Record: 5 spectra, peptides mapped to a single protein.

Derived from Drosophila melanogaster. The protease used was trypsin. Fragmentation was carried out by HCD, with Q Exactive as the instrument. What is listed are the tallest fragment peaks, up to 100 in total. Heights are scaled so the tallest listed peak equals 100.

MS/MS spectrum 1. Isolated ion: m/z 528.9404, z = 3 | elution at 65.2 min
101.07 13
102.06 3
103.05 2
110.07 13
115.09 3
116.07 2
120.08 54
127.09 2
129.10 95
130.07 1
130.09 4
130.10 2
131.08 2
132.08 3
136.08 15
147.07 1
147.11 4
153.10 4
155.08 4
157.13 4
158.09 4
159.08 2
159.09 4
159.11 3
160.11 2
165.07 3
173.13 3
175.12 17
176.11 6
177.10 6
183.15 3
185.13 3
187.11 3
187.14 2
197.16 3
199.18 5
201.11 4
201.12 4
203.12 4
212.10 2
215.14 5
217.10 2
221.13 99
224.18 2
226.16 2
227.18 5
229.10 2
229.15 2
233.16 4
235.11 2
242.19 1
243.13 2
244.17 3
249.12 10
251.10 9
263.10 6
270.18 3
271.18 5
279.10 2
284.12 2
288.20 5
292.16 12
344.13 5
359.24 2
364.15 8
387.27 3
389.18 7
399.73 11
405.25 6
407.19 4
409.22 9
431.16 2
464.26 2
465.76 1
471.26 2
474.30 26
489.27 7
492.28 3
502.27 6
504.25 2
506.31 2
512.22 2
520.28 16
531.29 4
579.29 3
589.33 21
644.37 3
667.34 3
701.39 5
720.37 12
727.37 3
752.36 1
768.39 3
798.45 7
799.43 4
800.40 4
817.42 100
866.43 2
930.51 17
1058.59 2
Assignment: TFDYKIPMDSVLR, 0.99
Fragment matches: 175.12 is y1; 288.20 is y2; 387.27 is y3; 474.30 is y4; 589.33 is y5; 720.37 is y6; 817.42 is y7; 409.22 is y7(2+); 930.51 is y8; 465.76 is y8(2+); 1058.59 is y9; 249.12 is b2; 364.15 is b3; 768.39 is b6; 158.09 is y1-17; 271.18 is y2-17; 800.40 is y7-17; 221.13 is a2; 159.11 is int. SV-28; 187.11 is int. SV; 201.11 is int. PM-28; 229.10 is int. PM; 235.11 is int. FD-28; 242.19 is int. KI; 251.10 is int. DY-28; 263.10 is int. FD; 279.10 is int. DY; 292.16 is int. YK; 344.13 is int. PMD; 405.25 is int. YKI; 407.19 is int. DYK; 431.16 is int. PMDS; 520.28 is int. DYKI; 120.08 is F immonium; 136.08 is Y immonium

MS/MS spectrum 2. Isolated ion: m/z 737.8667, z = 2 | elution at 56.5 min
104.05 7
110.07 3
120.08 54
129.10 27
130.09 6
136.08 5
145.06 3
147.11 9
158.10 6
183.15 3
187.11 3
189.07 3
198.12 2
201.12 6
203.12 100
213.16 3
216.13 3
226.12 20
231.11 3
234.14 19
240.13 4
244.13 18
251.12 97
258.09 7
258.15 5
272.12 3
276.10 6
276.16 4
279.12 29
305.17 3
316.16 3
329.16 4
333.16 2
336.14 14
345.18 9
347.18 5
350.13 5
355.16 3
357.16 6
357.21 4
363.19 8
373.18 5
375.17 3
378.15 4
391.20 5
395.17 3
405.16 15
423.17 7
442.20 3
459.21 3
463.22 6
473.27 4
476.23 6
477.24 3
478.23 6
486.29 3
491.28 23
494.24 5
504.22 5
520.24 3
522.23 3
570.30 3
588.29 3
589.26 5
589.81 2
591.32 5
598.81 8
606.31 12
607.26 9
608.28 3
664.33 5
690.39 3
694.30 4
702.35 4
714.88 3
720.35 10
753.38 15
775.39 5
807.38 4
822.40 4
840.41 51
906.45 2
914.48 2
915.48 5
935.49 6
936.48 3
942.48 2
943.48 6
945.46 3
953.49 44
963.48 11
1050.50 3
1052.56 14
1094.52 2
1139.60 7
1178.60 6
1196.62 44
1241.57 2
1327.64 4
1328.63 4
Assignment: FMGSVLSFDKESK, 0.99
Fragment matches: 147.11 is y1; 234.14 is y2; 363.19 is y3; 491.28 is y4; 606.31 is y5; 753.38 is y6; 840.41 is y7; 953.49 is y8; 1052.56 is y9; 1139.60 is y10; 570.30 is y10(2+); 1196.62 is y11; 598.81 is y11(2+); 664.33 is y12(2+); 279.12 is b2; 336.14 is b3; 423.17 is b4; 522.23 is b5; 1328.63 is b12; 129.10 is y1-18; 130.09 is y1-17; 216.13 is y2-18; 345.18 is y3-18; 473.27 is y4-18; 588.29 is y5-18; 822.40 is y7-18; 935.49 is y8-18; 1178.60 is y11-18; 589.81 is y11-18(2+); 405.16 is b4-18; 504.22 is b5-18; 251.12 is a2; 395.17 is a4; 494.24 is a5; 145.06 is int. GS; 187.11 is int. SV; 189.07 is int. MG; 201.12 is int. LS; 213.16 is int. VL; 240.13 is int. KE-18; 244.13 is int. DK; 258.09 is int. MGS-18; 258.15 is int. KE; 276.10 is int. MGS; 350.13 is int. SFD; 357.21 is int. GSVL; 375.17 is int. MGSV; 391.20 is int. FDK; 463.22 is int. LSFD; 478.23 is int. SFDK; 520.24 is int. FDKE; 104.05 is M immonium; 120.08 is F immonium

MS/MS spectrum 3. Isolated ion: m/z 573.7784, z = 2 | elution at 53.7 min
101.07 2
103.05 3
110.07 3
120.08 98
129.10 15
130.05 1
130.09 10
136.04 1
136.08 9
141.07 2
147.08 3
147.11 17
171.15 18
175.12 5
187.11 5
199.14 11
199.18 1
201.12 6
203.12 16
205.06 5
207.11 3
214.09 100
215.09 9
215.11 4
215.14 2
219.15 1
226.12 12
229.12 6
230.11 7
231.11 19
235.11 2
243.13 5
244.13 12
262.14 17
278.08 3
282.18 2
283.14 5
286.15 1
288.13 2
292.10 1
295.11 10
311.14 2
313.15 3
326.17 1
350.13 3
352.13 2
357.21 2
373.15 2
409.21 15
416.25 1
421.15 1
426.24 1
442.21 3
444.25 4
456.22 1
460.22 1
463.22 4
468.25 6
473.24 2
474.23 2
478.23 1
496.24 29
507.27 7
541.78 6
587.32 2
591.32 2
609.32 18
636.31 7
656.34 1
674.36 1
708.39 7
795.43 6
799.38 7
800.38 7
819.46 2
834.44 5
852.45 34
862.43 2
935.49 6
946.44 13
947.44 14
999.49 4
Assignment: FM[+15.9949]GSVLSFDK, 0.99
Fragment matches: 147.11 is y1; 262.14 is y2; 409.21 is y3; 496.24 is y4; 609.32 is y5; 708.39 is y6; 795.43 is y7; 852.45 is y8; 999.49 is y9; 295.11 is b2; 352.13 is b3; 129.10 is y1-18; 130.09 is y1-17; 244.13 is y2-18; 478.23 is y4-18; 591.32 is y5-18; 834.44 is y8-18; 935.49 is y9-64; 231.11 is b2-64; 288.13 is b3-64; 421.15 is b4-18; 474.23 is b5-64; 587.32 is b6-64; 674.36 is b7-64; 541.78 is parent-64(2+); 187.11 is int. SV; 201.12 is int. LS; 205.06 is int. M[+15.9949]G; 207.11 is int. SF-28; 235.11 is int. SF; 292.10 is int. M[+15.9949]GS; 350.13 is int. SFD; 357.21 is int. GSVL; 463.22 is int. LSFD; 120.08 is F immonium

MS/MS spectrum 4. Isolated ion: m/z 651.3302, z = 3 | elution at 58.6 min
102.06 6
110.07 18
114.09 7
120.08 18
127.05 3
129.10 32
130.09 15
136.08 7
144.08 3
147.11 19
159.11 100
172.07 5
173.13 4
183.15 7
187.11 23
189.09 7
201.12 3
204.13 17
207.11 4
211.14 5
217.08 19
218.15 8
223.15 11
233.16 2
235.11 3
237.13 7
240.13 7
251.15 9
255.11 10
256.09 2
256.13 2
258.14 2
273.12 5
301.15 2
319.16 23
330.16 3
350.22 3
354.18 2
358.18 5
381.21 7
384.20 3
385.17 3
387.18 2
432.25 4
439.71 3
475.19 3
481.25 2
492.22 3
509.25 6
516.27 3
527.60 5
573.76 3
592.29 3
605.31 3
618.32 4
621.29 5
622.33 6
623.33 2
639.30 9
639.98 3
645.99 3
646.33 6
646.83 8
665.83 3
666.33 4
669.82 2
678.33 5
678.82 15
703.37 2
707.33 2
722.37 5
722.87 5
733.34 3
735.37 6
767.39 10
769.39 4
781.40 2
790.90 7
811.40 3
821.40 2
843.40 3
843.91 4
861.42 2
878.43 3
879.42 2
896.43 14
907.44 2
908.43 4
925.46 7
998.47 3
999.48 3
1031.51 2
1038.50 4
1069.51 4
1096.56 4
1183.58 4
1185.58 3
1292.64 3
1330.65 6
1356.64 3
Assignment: NGTVHIFSSIEKEEYAK, 0.99
Fragment matches: 147.11 is y1; 218.15 is y2; 381.21 is y3; 639.30 is y5; 767.39 is y6; 384.20 is y6(2+); 896.43 is y7; 1096.56 is y9; 1183.58 is y10; 592.29 is y10(2+); 1330.65 is y11; 665.83 is y11(2+); 722.37 is y12(2+); 790.90 is y13(2+); 172.07 is b2; 273.12 is b3; 509.25 is b5; 622.33 is b6; 769.39 is b7; 1185.58 is b11; 129.10 is y1-18; 130.09 is y1-17; 201.12 is y2-17; 621.29 is y5-18; 878.43 is y7-18; 439.71 is y7-18(2+); 255.11 is b3-18; 256.09 is b3-17; 354.18 is b4-18; 492.22 is b5-17; 605.31 is b6-17; 925.46 is b9-18; 144.08 is a2; 481.25 is a5; 240.13 is int. GTV-18; 258.14 is int. GTV; 330.16 is int. SIE; 350.22 is int. VHI; 387.18 is int. EKE; 102.06 is E immonium; 110.07 is H immonium; 120.08 is F immonium; 136.08 is Y immonium; 666.33 is y11(2+) 13C; 722.87 is y12(2+) 13C

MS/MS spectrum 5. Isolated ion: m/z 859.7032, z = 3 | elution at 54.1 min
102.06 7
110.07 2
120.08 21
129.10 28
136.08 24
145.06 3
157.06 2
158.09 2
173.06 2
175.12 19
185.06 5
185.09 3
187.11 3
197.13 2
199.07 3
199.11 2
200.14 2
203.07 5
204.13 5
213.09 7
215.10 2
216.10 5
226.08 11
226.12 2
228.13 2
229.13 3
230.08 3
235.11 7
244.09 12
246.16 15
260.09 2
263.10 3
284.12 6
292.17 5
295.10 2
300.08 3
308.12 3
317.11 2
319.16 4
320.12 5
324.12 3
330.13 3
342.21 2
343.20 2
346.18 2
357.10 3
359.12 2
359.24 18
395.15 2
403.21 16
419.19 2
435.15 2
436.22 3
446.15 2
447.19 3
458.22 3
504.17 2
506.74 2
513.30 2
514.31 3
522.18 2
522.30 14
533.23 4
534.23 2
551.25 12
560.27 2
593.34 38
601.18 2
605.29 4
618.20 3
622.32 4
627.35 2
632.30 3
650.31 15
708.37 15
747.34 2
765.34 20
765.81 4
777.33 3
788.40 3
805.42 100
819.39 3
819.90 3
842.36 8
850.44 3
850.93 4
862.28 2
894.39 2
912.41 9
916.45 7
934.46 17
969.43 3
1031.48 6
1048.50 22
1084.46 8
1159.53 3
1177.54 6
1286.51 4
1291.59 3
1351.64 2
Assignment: SGYKDVDFGDSDNENEPDAYLAR, 0.99
Fragment matches: 175.12 is y1; 246.16 is y2; 359.24 is y3; 522.30 is y4; 593.34 is y5; 708.37 is y6; 805.42 is y7; 403.21 is y7(2+); 934.46 is y8; 1048.50 is y9; 1177.54 is y10; 1291.59 is y11; 145.06 is b2; 308.12 is b3; 436.22 is b4; 551.25 is b5; 650.31 is b6; 765.34 is b7; 912.41 is b8; 969.43 is b9; 1084.46 is b10; 1286.51 is b12; 158.09 is y1-17; 229.13 is y2-17; 342.21 is y3-17; 346.18 is y6-17(2+); 916.45 is y8-18; 1031.48 is y9-17; 1159.53 is y10-18; 419.19 is b4-17; 533.23 is b5-18; 632.30 is b6-18; 894.39 is b8-18; 622.32 is a6; 173.06 is int. GD; 185.06 is int. DS-18; 185.09 is int. PD-28; 187.11 is int. DV-28; 203.07 is int. DS; 213.09 is int. PD; 215.10 is int. DV; 216.10 is int. NE-28; 226.08 is int. NE-18; 230.08 is int. DN; 235.11 is int. AY; 244.09 is int. NE; 260.09 is int. GDS; 263.10 is int. DF; 284.12 is int. PDA; 292.17 is int. YK; 317.11 is int. SDN; 320.12 is int. DFG; 330.13 is int. DVD; 343.20 is int. KDV; 359.12 is int. DNE; 435.15 is int. DFGD; 446.15 is int. SDNE; 447.19 is int. PDAY; 458.22 is int. KDVD; 560.27 is int. PDAYL; 102.06 is E immonium; 120.08 is F immonium; 136.08 is Y immonium

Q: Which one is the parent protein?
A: FACT complex subunit Ssrp1 (Ssrp, Q05344).

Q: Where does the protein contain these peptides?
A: FMGSVLSFDK (114-123), FMGSVLSFDKESK (114-126), TFDYKIPMDSVLR (229-241), NGTVHIFSSIEKEEYAK (397-413), SGYKDVDFGDSDNENEPDAYLAR (433-455).

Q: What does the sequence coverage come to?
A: 66 of its 723 residues (9%).